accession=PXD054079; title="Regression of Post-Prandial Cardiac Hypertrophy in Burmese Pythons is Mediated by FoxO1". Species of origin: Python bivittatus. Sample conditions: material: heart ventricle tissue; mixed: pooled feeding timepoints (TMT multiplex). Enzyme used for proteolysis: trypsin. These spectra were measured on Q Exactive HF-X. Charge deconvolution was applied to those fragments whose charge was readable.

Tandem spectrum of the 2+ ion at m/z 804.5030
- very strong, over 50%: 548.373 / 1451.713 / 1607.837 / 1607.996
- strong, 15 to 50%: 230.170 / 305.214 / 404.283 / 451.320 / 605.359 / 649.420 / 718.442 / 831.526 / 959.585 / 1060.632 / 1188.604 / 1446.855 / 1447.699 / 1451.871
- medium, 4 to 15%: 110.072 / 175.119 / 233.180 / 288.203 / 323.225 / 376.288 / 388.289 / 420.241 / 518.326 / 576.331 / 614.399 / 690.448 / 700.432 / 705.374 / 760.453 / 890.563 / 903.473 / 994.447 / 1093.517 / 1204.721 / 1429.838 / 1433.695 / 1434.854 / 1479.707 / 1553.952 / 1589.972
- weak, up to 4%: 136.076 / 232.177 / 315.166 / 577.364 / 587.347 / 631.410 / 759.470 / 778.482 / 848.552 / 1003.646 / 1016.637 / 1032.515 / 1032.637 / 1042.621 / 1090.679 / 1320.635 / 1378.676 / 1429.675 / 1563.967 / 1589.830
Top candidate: (tmtpro)-VNSLIQTPK(tmtpro)
Confidence in the match: 99%
Lower-ranked matches: -
Molecular formula: C60[13C]14H128N14[15N]4O20
Bond coverage: 8 of 8
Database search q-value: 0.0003
Protein match: Extended synaptotagmin-1 (ESYT1, A0A9F2QUH5)
Measured neutral mass: 1606.991 Da
Order taken from the database: none
Ions assigned: tag ion 305.214, int(NSL) 315.166, a1 376.288, b1 404.283, y1 451.320, b2 518.326, y2 548.373, a3 577.364, b3-H2O 587.347, b3 605.359, y3-H2O 631.410, y3 649.420, a4 690.448, b4-H2O 700.432, b4 718.442, y4-H2O 759.470, y4-NH3 760.453, b5 831.526, y5 890.563, b6 959.585, y6 1003.646, a7 1032.637, b7-H2O 1042.621, b7 1060.632, y7 1090.679, y8 1204.721, p 1607.996